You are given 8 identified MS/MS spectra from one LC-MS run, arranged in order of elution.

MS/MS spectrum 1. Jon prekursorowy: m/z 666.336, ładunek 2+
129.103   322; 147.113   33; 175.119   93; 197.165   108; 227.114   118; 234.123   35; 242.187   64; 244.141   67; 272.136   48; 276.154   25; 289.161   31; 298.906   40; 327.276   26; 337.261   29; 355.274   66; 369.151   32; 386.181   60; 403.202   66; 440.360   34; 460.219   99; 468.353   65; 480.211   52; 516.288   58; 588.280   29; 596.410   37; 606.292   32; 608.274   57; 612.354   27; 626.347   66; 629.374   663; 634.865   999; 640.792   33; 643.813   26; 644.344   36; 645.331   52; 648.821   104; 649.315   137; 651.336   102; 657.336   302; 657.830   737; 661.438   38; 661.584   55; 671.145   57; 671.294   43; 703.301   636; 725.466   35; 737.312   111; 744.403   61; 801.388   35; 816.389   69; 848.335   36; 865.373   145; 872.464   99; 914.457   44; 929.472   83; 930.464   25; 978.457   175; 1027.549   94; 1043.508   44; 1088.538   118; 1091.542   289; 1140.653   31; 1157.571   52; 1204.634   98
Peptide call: SRSEQDLLNNR, firm, 99%
Matched intensity: 48%; Backbone bonds with an ion: 8 of 10; Stretches of unproven order: S1-R2, S3-E4
Explained peaks: y1 (175.12), b2-17 (227.11), b2 (244.14), y2-17 (272.14), y2 (289.16), y3-17 (386.18), y3 (403.20), b4 (460.22), y4 (516.29), b5 (588.28), y5-17 (612.35), y5 (629.37), precursor-18^2 (657.34), precursor-17^2 (657.83), b6 (703.30), y6 (744.40), b7 (816.39), y7 (872.46), b8 (929.47), b9 (1043.51), y9 (1088.54), b10 (1157.57)

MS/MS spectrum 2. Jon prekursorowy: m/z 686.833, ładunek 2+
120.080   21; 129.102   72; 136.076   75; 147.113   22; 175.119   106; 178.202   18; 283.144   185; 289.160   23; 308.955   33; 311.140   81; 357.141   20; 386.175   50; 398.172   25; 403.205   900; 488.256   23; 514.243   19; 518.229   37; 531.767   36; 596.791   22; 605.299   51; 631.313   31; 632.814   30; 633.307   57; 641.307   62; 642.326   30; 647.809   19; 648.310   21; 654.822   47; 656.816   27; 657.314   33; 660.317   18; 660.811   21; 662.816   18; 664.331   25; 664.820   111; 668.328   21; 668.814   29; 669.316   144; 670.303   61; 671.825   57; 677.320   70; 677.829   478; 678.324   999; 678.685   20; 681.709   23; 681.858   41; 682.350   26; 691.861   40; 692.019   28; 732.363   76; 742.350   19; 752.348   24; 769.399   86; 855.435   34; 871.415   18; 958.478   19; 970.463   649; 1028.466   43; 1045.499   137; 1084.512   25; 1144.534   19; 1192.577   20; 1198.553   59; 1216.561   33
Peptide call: YFSSRTLDNNR, firm, 99%
Matched intensity: 75%; Backbone bonds with an ion: 9 of 10; Stretches of unproven order: S4-R5
Explained peaks: imm. F (120.08), imm. Y (136.08), y1 (175.12), a2 (283.14), y2 (289.16), b2 (311.14), y3-17 (386.18), b3 (398.17), y3 (403.21), y8^2 (488.26), y4 (518.23), y9^2 (531.77), y10-17^2 (596.79), y10^2 (605.30), y5 (631.31), b5 (641.31), precursor-18^2 (677.83), precursor-17^2 (678.32), y6 (732.36), b6 (742.35), b7 (855.44), y8-17 (958.48), b8 (970.46), y9-17 (1045.50), b9 (1084.51), y10-17 (1192.58), b10 (1198.55)

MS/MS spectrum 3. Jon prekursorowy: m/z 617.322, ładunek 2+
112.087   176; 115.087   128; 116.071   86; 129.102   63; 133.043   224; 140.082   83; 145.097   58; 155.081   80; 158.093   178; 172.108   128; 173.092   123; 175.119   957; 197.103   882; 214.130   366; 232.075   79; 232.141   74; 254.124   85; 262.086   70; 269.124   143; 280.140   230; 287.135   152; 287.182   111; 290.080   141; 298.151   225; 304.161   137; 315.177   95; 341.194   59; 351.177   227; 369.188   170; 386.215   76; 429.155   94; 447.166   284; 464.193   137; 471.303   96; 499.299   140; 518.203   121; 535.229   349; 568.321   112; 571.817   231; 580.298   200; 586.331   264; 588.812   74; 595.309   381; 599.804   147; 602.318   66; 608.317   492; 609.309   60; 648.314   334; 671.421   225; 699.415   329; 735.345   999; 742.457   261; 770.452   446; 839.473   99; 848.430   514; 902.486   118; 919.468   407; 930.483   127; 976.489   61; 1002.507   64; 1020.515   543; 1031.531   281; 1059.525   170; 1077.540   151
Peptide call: GRTALSLAC[Carbamidomethyl]ER, firm, 99%
Matched intensity: 81%; Backbone bonds with an ion: 10 of 10; Stretches of unproven order: none
Explained peaks: imm. R-17 (112.09), imm. C(cam) (133.04), int(TA-28) (145.10), int(TA-18) (155.08), y1-17 (158.09), int(TA) (173.09), y1 (175.12), b2-17 (197.10), b2 (214.13), int(AC[Carbamidomethyl]) (232.08), int(C[Carbamidomethyl]E-28) (262.09), y2-17 (287.14), a3 (287.18), int(C[Carbamidomethyl]E) (290.08), b3-17 (298.15), y2 (304.16), b3 (315.18), b4-17 (369.19), b4 (386.22), y3-17 (447.17), y3 (464.19), a5 (471.30), b5 (499.30), y4-17 (518.20), y4 (535.23), b6-18 (568.32), y10-17^2 (580.30), b6 (586.33), y10^2 (588.81), precursor-18^2 (608.32), y5 (648.31), a7 (671.42), b7 (699.42), y6 (735.35), a8 (742.46), b8 (770.45), y7 (848.43), a9 (902.49), y8 (919.47), b9 (930.48), y9-18 (1002.51), y9 (1020.52), a10 (1031.53), b10 (1059.53)

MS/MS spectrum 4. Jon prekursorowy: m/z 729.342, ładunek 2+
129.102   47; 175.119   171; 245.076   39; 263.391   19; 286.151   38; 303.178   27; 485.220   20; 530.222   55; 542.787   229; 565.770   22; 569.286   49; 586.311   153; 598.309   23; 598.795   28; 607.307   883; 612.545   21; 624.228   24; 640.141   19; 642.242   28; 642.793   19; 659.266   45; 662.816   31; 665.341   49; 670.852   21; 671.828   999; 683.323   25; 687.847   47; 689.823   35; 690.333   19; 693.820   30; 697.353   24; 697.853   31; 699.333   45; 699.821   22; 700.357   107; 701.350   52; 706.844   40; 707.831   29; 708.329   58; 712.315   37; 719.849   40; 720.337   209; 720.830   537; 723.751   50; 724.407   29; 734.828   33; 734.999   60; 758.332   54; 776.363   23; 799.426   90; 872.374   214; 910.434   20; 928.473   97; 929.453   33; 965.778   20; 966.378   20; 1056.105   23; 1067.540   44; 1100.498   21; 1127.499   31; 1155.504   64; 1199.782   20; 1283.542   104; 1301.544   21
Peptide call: DEEREVNPWQR, firm, 99%
Matched intensity: 77%; Backbone bonds with an ion: 10 of 10; Stretches of unproven order: none
Explained peaks: y1 (175.12), b2 (245.08), y2-17 (286.15), y2 (303.18), b8^2 (485.22), b4 (530.22), y8^2 (542.79), y4-17 (569.29), y4 (586.31), y9-18^2 (598.31), y9-17^2 (598.80), y9^2 (607.31), b5-17 (642.24), b5 (659.27), y10-18^2 (662.82), y10^2 (671.83), y5-17 (683.32), y5 (700.36), precursor-18^2 (720.34), precursor-17^2 (720.83), b6 (758.33), y6 (799.43), b7 (872.37), y7 (928.47), y8-17 (1067.54), b9 (1155.50)

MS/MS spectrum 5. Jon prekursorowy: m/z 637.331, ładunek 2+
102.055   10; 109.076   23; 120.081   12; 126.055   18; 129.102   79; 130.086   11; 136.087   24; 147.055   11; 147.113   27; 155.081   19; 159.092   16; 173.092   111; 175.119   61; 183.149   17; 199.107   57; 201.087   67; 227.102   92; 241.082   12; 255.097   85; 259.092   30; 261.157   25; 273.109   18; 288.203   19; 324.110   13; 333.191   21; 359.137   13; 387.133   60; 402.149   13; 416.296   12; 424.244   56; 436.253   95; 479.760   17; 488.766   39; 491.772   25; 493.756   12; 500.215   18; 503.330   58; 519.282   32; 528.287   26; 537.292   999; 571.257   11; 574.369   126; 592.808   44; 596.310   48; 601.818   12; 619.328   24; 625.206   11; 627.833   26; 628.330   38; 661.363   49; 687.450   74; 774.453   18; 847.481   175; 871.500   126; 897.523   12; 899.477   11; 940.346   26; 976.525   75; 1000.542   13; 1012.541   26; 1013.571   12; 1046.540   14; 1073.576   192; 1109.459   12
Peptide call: AEPEC[Carbamidomethyl]LASKLR, firm, 99%
Matched intensity: 69%; Backbone bonds with an ion: 10 of 10; Stretches of unproven order: none
Explained peaks: imm. E (102.06), a2 (173.09), y1 (175.12), int(EP-28) (199.11), b2 (201.09), int(EP) (227.10), y2 (288.20), int(PEC[Carbamidomethyl]) (387.13), y3 (416.30), y7^2 (424.24), y8-18^2 (479.76), y8^2 (488.77), int(PEC[Carbamidomethyl]L) (500.22), y4 (503.33), y9-18^2 (528.29), y9^2 (537.29), int(PEC[Carbamidomethyl]LA) (571.26), y5 (574.37), y10-18^2 (592.81), y10^2 (601.82), precursor-18^2 (628.33), y6 (687.45), y7 (847.48), y8 (976.53), y9 (1073.58)

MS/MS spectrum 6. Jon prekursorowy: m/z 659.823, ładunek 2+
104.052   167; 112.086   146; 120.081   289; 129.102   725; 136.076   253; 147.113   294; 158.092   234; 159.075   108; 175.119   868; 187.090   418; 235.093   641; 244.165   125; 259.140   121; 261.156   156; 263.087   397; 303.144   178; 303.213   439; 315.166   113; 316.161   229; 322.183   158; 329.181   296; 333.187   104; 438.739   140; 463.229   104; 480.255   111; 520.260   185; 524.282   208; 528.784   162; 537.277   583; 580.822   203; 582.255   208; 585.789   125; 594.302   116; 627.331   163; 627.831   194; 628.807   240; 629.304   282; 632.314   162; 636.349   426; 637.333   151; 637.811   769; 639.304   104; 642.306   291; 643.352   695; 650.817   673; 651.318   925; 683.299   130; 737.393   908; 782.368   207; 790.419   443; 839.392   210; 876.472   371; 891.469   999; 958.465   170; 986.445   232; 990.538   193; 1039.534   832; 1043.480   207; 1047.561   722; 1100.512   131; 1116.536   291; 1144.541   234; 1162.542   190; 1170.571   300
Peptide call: MMYRTVGFGTR, firm, 99%
Matched intensity: 50%; Backbone bonds with an ion: 9 of 10; Stretches of unproven order: Y3-R4
Explained peaks: imm. M (104.05), imm. R-17 (112.09), imm. F (120.08), imm. Y (136.08), y1-17 (158.09), int(GT) (159.08), y1 (175.12), a2 (235.09), y2-17 (259.14), b2 (263.09), y3-17 (316.16), y3 (333.19), y8-17^2 (438.74), y4-17 (463.23), y4 (480.26), y9^2 (528.78), y5 (537.28), b4 (582.26), y10-17^2 (585.79), y10^2 (594.30), y6 (636.35), precursor-18^2 (650.82), precursor-17^2 (651.32), b5 (683.30), y7 (737.39), b6 (782.37), b7 (839.39), y8-17 (876.47), y9-17 (1039.53), b9 (1043.48), y10-17 (1170.57)

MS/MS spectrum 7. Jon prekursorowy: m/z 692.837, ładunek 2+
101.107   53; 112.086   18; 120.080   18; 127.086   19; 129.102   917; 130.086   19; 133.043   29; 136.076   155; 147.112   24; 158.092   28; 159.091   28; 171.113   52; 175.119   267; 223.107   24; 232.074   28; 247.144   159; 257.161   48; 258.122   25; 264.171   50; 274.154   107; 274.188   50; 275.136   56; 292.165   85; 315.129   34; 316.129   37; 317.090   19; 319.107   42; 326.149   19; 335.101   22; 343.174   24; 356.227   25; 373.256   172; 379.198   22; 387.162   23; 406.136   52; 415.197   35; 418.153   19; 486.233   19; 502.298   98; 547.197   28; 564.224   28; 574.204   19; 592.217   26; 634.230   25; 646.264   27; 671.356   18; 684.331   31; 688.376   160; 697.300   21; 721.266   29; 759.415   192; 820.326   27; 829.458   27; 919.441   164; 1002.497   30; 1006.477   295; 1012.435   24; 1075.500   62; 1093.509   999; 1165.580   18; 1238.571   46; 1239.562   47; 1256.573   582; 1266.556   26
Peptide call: KYSSC[Carbamidomethyl]AWEVVR, firm, 99%
Matched intensity: 71%; Backbone bonds with an ion: 10 of 10; Stretches of unproven order: none
Explained peaks: a1 (101.11), imm. R-17 (112.09), imm. C(cam) (133.04), imm. Y (136.08), y1-17 (158.09), imm. W (159.09), y1 (175.12), int(C[Carbamidomethyl]A) (232.07), y2-17 (257.16), int(AW) (258.12), a2 (264.17), b2-18 (274.15), y2 (274.19), b2-17 (275.14), b2 (292.17), int(WE) (316.13), int(SSC[Carbamidomethyl]-18) (317.09), int(SC[Carbamidomethyl]A) (319.11), int(SSC[Carbamidomethyl]) (335.10), y3-17 (356.23), y3 (373.26), b3 (379.20), int(SSC[Carbamidomethyl]A) (406.14), int(WEV) (415.20), int(C[Carbamidomethyl]AW) (418.15), int(AWEV) (486.23), y4 (502.30), int(C[Carbamidomethyl]AWE) (547.20), y5-17 (671.36), precursor-17^2 (684.33), y5 (688.38), b6 (697.30), y6 (759.42), y7 (919.44), y8 (1006.48), y9-18 (1075.50), y9 (1093.51), y10-18 (1238.57), y10 (1256.57)

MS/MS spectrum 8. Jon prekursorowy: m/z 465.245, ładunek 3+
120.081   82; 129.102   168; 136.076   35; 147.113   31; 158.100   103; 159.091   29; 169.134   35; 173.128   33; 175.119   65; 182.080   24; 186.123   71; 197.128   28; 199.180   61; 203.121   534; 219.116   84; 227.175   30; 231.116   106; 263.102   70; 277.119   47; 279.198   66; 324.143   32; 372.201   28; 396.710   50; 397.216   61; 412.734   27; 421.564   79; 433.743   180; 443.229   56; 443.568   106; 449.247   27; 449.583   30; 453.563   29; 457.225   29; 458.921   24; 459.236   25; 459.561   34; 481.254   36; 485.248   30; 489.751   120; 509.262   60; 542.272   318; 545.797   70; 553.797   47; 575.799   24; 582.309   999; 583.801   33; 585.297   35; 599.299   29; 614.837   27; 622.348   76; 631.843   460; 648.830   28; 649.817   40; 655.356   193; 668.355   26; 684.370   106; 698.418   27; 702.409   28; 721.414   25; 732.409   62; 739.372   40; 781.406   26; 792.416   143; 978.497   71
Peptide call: MVGKWHLGFYR, firm, 99%
Matched intensity: 64%; Backbone bonds with an ion: 9 of 10; Stretches of unproven order: F9-Y10
Explained peaks: imm. F (120.08), imm. Y (136.08), imm. W (159.09), y1 (175.12), int(GK) (186.12), a2 (203.12), b2 (231.12), int(WH) (324.14), int(GKW) (372.20), y6^2 (396.71), y10^3 (421.56), precursor-18^3 (459.24), y3 (485.25), y7^2 (489.75), int(GKWH) (509.26), y4 (542.27), y8^2 (553.80), y9^2 (582.31), y10^2 (631.84), y5 (655.36), b6 (739.37), y6 (792.42), y7 (978.50)

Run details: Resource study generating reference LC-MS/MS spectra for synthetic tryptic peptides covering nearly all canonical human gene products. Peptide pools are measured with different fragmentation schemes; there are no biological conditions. The sample: run type: standard. How were the ions fragmented? By HCD. Sample: chemically synthesised peptides.